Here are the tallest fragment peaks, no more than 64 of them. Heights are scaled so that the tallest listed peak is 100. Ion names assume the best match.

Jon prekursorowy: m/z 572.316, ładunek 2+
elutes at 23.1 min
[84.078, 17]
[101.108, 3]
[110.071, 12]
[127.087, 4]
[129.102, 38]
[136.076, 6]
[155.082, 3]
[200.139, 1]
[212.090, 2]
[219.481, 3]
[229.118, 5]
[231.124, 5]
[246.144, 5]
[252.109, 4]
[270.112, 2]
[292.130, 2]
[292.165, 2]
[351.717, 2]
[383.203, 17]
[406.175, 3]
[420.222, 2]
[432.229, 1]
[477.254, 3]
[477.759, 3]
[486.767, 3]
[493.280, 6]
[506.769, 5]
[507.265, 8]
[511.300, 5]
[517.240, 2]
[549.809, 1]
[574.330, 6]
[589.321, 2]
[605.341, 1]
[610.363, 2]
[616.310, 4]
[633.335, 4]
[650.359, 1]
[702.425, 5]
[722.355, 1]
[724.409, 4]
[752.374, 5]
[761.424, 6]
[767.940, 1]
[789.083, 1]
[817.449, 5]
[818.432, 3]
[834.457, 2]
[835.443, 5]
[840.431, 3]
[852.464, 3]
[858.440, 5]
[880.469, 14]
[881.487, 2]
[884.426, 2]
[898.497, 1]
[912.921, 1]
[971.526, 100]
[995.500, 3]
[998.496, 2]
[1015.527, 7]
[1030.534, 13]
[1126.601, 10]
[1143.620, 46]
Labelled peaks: y2 +NL = 246.144 | y3 +H = 383.203 | y4 +K = 511.300 | y5 +V = 610.363 | y6 +N = 724.409 | y7 +Q = 852.464 | y8 +Y = 1015.527 | b2 +KY = 292.165 | b3 +Q = 420.222 | b5 +NV = 633.335 | b6 +K = 761.424 | b7 +H = 898.497 | b8++ +N = 506.769 | y2-NH3 = 229.118 | y7-NH3 = 835.443 | y8-NH3 = 998.496 | b4-NH3 = 517.240 | b5-NH3 = 616.310 | b7-H2O = 880.469 | b8-NH3 = 995.500 | a1 = 101.108 | a5 = 605.341 | p = 1143.620 | immonium H = 110.071 | immonium Y = 136.076
Candidate peptides:
- KYQNVKHNL (prob. 0.99)
Bonds covered: 8 of 8
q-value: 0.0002
Protein match: Zinc finger MYM-type protein 1 (ZMYM1, Q5SVZ6)
Position in protein: 204-212
Protein's organism: Homo sapiens
Residues whose order the peaks leave open: none

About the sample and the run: Sample: Homo sapiens. The sample: extract: MHC class I immunoprecipitated peptides. Which protease was used? None; the peptides were measured undigested. The measurements were made on orbitrap.